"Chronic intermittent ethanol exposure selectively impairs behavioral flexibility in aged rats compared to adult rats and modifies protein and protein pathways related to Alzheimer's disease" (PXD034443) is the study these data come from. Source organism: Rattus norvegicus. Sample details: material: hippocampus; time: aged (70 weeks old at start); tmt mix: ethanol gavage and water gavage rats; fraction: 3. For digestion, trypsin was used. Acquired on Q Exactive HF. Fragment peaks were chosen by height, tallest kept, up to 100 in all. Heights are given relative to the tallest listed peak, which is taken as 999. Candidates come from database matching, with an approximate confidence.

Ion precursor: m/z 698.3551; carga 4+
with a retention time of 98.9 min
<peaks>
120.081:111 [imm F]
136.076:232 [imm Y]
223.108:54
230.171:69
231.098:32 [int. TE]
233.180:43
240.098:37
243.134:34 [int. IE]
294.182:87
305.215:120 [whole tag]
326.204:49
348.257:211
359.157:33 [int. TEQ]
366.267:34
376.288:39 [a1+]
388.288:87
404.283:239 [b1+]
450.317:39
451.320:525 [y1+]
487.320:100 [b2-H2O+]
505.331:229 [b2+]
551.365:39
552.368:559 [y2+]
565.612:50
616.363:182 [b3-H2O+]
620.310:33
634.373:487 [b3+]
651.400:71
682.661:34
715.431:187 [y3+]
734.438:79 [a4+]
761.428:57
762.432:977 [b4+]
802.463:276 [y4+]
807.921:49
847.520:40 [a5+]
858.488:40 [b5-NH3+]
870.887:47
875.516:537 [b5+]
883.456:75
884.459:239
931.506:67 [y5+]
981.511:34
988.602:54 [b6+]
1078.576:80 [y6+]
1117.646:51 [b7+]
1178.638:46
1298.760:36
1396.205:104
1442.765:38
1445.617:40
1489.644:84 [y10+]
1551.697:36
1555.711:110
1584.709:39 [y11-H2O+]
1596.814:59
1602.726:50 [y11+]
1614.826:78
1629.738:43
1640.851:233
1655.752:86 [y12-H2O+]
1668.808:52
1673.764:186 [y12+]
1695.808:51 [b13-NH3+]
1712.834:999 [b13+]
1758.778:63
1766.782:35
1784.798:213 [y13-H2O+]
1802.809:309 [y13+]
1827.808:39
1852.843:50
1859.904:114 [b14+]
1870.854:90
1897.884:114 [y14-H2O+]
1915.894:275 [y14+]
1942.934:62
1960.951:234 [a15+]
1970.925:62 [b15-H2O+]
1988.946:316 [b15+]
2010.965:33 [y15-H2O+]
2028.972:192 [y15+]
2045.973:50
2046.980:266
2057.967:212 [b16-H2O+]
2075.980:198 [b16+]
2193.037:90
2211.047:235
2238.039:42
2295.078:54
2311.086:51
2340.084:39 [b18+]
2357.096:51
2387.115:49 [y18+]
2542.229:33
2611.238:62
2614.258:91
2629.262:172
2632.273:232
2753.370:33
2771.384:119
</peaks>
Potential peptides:
#1 (tmtpro)-VTEQLIEAISNGDFESYTK(tmtpro) with a calcium ion in place of two protons (+37.947 Da) (unlocalised) (prob. 0.90)